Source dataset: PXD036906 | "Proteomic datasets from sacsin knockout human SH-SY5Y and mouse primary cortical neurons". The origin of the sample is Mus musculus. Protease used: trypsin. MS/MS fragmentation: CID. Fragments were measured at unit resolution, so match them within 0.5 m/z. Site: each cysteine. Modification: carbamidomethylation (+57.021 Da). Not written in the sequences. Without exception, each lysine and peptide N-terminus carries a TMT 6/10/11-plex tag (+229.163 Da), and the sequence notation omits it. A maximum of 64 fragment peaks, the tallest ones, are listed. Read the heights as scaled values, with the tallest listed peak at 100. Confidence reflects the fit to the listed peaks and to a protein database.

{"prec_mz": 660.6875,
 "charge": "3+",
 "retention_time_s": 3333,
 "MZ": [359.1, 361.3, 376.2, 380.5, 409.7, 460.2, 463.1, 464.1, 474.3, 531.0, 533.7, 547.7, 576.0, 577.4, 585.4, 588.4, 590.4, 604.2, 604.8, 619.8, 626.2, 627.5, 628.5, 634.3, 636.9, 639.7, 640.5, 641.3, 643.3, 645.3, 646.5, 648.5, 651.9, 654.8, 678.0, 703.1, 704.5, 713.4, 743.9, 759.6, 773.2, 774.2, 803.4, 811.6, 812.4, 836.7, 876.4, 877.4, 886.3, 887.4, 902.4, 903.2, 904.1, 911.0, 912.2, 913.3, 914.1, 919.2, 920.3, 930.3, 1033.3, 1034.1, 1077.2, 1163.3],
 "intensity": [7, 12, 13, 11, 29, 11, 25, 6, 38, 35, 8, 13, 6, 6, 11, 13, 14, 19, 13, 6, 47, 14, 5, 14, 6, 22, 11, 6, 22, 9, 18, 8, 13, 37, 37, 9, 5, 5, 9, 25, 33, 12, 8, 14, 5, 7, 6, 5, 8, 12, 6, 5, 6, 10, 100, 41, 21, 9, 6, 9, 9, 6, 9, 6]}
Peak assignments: 626.2 y3+ | 474.3 b6++ | 678.0 b9++ | 654.8 p-H2O+++ | 773.2 y4+ | 409.7 b5++ | 759.6 b10++ | 463.1 y2+ | 639.7 y8++ | 604.2 b8++ | 811.6 y11++ | 547.7 b7++ | 376.2 y1+ | 774.2 y4+ 13C | 460.2 b2+ | 1033.3 y6+ | 703.1 b4+ | 886.3 y5+ | 464.1 y2+ 13C
Proposed sequence: ETSRDEFIFYSK
Posterior probability: 99%
Alternatives: none found
Modified residues: only the fixed ones
Elemental formula: C85[13C]8H140N18[15N]2O27
Theoretical neutral mass: 1979.0406 Da
Precursor error: +0.0 ppm
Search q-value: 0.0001
Precursor neutral mass: 1979.041 Da
Order not shown by the fragments: S3-R4